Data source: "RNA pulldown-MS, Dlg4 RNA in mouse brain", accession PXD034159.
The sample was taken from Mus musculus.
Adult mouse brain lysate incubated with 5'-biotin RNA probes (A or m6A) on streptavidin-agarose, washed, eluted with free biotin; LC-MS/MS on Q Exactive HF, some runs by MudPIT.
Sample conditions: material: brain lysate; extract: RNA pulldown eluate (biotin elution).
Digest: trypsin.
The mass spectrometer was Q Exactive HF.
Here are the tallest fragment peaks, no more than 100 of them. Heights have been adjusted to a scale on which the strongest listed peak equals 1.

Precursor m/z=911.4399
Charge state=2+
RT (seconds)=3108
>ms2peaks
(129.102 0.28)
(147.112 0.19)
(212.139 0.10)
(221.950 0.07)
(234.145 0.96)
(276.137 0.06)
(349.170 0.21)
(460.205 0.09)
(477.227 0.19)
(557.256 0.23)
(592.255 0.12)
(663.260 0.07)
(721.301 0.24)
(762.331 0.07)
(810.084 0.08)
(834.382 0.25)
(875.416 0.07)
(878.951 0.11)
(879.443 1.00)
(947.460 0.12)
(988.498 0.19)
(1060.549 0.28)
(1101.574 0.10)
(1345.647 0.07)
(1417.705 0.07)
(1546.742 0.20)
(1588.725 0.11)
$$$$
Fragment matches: [(147.11, "y1"), (234.15, "y2"), (349.17, "y3"), (477.23, "y4"), (592.26, "y5"), (721.30, "y6"), (834.38, "y7"), (947.46, "y8"), (1060.55, "y9"), (1417.71, "y12"), (1546.74, "y13"), (276.14, "b2"), (663.26, "b5"), (762.33, "b6"), (875.42, "b7"), (988.50, "b8"), (1101.57, "b9"), (1345.65, "b11"), (1588.73, "b13"), (129.10, "y1-18"), (460.21, "y4-17"), (212.14, "b2-64"), (879.44, "p-64(2+)")]
Match: KM[Oxidation]EEEVLLLEDQN[Deamidated]SK, secure
Modifications: oxidation on M2 and deamidation on N13
Explained intensity: 91%
Cleavages seen: 12 of 14
Protein: Myosin-10 (Myh10, Q61879)
Organism: Mus musculus
Order not fixed by the main ion series: K1-M2